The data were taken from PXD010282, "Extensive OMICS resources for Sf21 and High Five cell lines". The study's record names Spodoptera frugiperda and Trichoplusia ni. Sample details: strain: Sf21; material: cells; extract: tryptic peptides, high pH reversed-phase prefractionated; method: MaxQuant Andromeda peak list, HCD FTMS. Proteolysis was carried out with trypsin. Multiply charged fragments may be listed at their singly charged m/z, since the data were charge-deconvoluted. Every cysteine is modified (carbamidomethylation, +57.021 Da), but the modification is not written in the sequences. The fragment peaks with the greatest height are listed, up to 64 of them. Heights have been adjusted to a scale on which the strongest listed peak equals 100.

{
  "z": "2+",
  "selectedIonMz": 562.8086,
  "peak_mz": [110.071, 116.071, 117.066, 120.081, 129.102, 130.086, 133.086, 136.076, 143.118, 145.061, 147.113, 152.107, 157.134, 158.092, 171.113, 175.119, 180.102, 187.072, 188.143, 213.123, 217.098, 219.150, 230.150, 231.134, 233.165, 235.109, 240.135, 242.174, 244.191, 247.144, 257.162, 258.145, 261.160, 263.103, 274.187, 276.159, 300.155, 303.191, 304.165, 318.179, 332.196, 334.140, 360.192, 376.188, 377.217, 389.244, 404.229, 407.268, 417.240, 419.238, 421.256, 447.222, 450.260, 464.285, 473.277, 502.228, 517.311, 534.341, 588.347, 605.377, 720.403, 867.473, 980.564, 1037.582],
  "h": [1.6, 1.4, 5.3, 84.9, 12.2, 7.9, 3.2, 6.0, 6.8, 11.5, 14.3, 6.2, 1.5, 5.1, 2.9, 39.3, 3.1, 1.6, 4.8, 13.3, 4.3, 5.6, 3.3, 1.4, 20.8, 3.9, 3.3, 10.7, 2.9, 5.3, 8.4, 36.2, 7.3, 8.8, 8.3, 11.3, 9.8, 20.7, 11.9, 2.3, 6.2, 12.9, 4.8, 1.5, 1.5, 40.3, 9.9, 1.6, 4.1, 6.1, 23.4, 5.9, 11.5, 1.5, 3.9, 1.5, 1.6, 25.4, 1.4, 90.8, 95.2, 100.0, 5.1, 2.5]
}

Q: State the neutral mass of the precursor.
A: 1123.603 Da, the result of (m/z minus 1.00728) times 2.

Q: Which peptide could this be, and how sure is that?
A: SGLFDALFVR (confidence 0.99)

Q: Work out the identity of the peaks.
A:
* 867.473 = y7
* 720.403 = y6
* 605.377 = y5
* 120.081 = F immonium
* 175.119 = y1
* 258.145 = b3
* 534.341 = y4
* 421.256 = y3
* 233.165 = int(LF-CO)
* 303.191 = y5^2
* 334.140 = int(FDA)
* 145.061 = b2
* 404.229 = y3-NH3
* 300.155 = int(DAL)
* 263.103 = int(FD)
* 257.162 = y2-NH3
* 274.187 = y2
* 261.160 = int(LF)
* 143.118 = int(GL-CO)
* 332.196 = int(ALF)
* 447.222 = int(LFDA)
* 219.150 = int(FV-CO)
* 117.066 = a2
* 247.144 = int(FV)
* 980.564 = y8
* 158.092 = y1-NH3
* 235.109 = int(FD-CO)
* 230.150 = a3
* 240.135 = b3-H2O
* 171.113 = int(GL)
* 1037.582 = y9
* 318.179 = int(GLF)
* 517.311 = y4-NH3
* 187.072 = int(DA)
* 376.188 = int(LFD)
* 502.228 = b5-H2O
* 588.347 = y5-NH3